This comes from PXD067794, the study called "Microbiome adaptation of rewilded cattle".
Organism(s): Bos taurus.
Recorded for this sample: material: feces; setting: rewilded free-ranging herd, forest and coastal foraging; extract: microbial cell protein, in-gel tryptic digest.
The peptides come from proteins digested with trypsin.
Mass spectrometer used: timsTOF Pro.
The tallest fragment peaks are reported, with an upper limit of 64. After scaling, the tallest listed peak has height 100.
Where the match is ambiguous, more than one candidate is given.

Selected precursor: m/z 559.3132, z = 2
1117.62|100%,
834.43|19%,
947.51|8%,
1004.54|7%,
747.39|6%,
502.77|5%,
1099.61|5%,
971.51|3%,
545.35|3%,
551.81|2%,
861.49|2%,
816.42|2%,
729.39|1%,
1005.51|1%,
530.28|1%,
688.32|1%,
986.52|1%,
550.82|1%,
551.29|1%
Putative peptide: LGLSSDRIEK
Reliability: almost certain
Modifications: none; Mass error: -1.8 ppm; Cleavages seen: 7 of 9; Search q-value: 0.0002; Measured neutral mass: 1116.612 Da; Order not fixed by the main ion series: S5-D6, I8-E9
Marked peaks:
y9^2+	502.77
y4	545.35
b7	729.39
y6	747.39
y7-18	816.42
y7	834.43
y8	947.51
b9	971.51
y9-18	986.52
y9	1004.54
parent	1117.62